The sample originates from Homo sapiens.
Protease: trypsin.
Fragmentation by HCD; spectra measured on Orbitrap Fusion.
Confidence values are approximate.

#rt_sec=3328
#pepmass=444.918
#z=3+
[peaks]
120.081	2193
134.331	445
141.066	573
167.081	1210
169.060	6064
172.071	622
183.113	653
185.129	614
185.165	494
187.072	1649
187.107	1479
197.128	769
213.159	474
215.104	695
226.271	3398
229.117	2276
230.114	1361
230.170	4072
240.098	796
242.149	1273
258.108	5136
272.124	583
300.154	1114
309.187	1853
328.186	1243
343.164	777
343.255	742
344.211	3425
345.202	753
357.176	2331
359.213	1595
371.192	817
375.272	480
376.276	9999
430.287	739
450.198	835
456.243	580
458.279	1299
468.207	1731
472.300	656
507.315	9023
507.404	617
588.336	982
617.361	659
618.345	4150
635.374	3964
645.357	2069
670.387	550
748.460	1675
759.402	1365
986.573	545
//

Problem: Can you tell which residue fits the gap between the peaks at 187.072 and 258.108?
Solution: The gap amounts to 71.036; the matching residue is alanine (A) at residue mass 71.037.

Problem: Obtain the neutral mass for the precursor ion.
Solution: Neutral mass = 3 × (m/z − 1.00728) = 1331.732 Da.

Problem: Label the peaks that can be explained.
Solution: y1 +K(+229.16) = 376.276, y2 +M = 507.315, y3 +Q = 635.374, y4 +L = 748.460, b2 +(+42.01)-SG = 187.072, b3 +A = 258.108, b4 +L = 371.192, y3-H2O = 617.361, y3-NH3 = 618.345, b2-H2O = 169.060, b3-H2O = 240.098, b5-H2O = 468.207, a3 = 230.114, AL internal = 185.129, VL-CO internal = 185.165, DV-CO internal = 187.107, VL internal = 213.159, DV internal = 215.104, LD internal = 229.117, LQ internal = 242.149, ALD internal = 300.154, LDV internal = 328.186, GALD internal = 357.176, DVLQ internal = 456.243, cleaved tag = 230.170

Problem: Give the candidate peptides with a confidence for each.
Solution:
#1 (+42.01)-SGALDVLQMK(+229.16) (very high)

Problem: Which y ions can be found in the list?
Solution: y1, y2, y3 and y4.

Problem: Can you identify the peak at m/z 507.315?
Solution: The signal at m/z 507.315 is annotated y2: the last 2 residues (MK), charge 1+.

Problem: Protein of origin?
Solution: Small ribosomal subunit protein uS2B (RPSA2, A0A8I5KQE6), residues 2 to 11; the same sequence is also encoded elsewhere (other genes: 1).

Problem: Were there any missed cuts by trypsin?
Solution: Missed sites: 0.